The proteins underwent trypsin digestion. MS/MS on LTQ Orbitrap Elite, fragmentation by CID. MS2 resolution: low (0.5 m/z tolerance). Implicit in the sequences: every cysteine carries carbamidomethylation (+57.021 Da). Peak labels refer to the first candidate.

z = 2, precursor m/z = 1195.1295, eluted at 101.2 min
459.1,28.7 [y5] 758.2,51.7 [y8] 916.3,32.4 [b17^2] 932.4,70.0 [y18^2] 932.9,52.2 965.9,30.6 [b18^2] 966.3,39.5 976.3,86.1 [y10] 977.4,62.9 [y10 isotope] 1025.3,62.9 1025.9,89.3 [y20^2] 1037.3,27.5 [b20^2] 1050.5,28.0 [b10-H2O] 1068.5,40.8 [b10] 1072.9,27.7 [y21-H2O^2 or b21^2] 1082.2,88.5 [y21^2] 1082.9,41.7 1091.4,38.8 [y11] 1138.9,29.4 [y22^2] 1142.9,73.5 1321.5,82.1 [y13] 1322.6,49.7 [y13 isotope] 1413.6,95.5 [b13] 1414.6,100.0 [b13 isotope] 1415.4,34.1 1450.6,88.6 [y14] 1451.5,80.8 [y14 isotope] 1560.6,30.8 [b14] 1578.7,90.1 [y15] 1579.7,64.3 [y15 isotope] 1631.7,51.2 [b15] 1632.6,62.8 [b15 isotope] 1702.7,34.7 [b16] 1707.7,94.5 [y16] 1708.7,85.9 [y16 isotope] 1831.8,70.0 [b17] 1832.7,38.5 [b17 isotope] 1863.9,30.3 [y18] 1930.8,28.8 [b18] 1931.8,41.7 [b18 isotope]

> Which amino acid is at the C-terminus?
Lysine [K].

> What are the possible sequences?
LLLGEGVEKEETDFAAEVAAAVK (near certain)

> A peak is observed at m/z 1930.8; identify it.
The ion at m/z 1930.8 is b18, corresponding to the first 18 residues (LLLGEGVEKEETDFAAEV), charge 1+.

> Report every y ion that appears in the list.
y5, y8, y10, y11, y13, y14, y15, y16, y18, y20, y21 and y22.

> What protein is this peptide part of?
Elongation factor Ts (tsf, B5ZN84, Rhizobium leguminosarum), residues 285 to 307 (other genes whose proteins hold it: 1).